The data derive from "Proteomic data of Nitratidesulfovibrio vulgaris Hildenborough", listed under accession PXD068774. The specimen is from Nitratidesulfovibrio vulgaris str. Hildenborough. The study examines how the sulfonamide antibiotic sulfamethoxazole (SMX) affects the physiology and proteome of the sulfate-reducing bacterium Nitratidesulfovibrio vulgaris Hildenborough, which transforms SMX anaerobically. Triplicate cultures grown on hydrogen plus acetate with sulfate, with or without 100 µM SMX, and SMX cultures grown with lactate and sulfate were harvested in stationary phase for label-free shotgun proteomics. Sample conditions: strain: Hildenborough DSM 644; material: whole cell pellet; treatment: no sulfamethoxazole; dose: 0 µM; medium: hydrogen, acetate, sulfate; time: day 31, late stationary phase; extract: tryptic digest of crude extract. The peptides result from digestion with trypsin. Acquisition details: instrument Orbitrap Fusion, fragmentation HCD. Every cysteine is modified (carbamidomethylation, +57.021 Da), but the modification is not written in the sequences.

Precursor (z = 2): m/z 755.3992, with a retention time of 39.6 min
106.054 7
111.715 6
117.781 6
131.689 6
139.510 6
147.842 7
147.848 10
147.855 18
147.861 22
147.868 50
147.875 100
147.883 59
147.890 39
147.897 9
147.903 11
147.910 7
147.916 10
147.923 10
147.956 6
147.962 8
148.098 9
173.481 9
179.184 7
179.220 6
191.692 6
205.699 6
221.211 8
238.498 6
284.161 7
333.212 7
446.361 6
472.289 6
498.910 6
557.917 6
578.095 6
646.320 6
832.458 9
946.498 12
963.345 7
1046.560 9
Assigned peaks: [(472.289, "y4"), (832.458, "y8"), (946.498, "y9"), (284.161, "b3-H2O")]
Hits:
- ITSYVNTTSAPSIR, probability 0.60